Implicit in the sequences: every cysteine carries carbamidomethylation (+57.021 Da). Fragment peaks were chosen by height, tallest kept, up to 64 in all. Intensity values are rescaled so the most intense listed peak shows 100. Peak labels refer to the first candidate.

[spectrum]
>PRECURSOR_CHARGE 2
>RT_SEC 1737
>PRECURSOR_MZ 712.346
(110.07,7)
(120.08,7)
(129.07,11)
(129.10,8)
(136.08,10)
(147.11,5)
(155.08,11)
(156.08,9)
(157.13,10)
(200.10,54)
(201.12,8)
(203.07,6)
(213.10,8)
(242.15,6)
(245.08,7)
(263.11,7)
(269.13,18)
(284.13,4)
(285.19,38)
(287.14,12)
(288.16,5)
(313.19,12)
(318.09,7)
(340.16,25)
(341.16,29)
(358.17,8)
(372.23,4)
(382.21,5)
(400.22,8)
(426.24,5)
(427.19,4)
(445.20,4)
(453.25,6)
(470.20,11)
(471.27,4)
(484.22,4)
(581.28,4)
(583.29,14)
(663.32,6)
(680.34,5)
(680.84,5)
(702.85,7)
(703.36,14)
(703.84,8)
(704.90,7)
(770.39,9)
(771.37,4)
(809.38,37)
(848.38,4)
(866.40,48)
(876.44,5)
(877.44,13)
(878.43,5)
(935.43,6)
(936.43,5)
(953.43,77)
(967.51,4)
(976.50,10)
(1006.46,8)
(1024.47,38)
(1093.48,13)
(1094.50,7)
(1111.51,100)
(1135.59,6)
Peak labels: 156.08 [y1 +H], 213.10 [y2 +G], 284.13 [y3 +A], 341.16 [y4 +G], 470.20 [y5 +E], 583.29 [y6 +L], 809.38 [y8 +PE], 866.40 [y9 +G], 953.43 [y10 +S], 1024.47 [y11 +A], 1111.51 [y12 +S], 129.07 [b2 +AG], 200.10 [b3 +A], 313.19 [b4 +I], 400.22 [b5 +S], 935.43 [y10-H2O], 1006.46 [y11-H2O], 382.21 [b5-H2O], 453.25 [b6-H2O], 285.19 [a4], 703.84 [precursor-NH3++], 155.08 [internal-GP], 201.12 [internal-IS], 242.15 [internal-GAI], 110.07 [imm(H)]
Best hit: AGAISASGPELEGAGH
ID confidence: confident
PTMs: none
Calculated mass: 1422.6739 Da
Intensity explained: 66%
Cleavages seen: 13 of 15
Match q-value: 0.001
Protein match: AHNAK nucleoprotein (Ahnak, E9Q616)
Protein positions: 228-243
Observed mass: 1422.677 Da

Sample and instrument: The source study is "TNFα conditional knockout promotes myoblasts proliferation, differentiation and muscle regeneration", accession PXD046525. Species of origin: Mus musculus. The sample: material: primary myoblasts; genotype: floxed control (Tnf flox); time: 2 days differentiation; extract: nuclear protein fraction. Protease used: trypsin. Fragmentation: HCD; instrument: Orbitrap Exploris 480.